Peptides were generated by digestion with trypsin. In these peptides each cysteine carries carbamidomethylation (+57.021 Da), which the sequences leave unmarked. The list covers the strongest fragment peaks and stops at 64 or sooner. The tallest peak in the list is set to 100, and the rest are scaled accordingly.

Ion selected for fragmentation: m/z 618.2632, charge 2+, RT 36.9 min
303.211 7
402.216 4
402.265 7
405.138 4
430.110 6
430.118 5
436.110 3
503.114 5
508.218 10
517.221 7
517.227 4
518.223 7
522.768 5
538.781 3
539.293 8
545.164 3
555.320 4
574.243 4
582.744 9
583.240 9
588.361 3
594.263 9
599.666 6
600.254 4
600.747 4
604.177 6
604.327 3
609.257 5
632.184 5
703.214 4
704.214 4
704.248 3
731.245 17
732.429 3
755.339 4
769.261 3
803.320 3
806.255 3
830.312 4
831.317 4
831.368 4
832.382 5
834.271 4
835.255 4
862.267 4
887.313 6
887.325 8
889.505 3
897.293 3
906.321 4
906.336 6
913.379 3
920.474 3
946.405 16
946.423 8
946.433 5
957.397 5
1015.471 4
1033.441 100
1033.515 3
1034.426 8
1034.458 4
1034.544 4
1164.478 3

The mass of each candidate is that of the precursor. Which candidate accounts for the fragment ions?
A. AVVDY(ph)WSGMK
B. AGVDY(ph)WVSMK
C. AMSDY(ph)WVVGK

Candidate C. The counts of b and y ions that match are 2 for A, 2 for B and 9 for C.

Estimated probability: 99%
Annotation:
1033.441  y8
946.405  y7
508.218  y8-H2O^2
582.744  y9^2
517.221  y8^2
402.265  y4
609.257  parent-H2O^2
405.138  b4
831.368  y6
1164.478  y9
588.361  y5